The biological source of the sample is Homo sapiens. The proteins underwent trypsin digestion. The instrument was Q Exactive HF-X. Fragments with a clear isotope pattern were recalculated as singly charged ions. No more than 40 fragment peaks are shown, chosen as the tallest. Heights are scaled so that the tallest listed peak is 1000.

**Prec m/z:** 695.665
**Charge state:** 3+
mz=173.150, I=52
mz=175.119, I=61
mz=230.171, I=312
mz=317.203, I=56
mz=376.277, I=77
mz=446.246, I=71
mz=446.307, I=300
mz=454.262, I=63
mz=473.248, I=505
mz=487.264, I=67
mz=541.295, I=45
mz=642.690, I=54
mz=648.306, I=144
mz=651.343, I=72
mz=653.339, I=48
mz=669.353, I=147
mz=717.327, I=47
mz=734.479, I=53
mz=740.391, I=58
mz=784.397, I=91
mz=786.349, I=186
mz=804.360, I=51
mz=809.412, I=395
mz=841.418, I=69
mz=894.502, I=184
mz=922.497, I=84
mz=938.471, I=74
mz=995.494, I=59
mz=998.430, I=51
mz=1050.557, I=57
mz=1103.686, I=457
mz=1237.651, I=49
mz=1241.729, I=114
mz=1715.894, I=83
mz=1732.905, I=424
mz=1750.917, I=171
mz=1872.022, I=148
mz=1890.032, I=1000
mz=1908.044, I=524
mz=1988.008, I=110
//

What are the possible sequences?
[TMT6plex]-SESDS[Phospho]S[Phospho]PDSK[TMT6plex]AK[TMT6plex]
Estimated probability: 95%

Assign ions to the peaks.
376.277: y1, 446.307: y4 2+, 1103.686: y6, 317.203: b1, 446.246: b2, 648.306: b4, 717.327: b5-H3PO4, 230.171: intact tag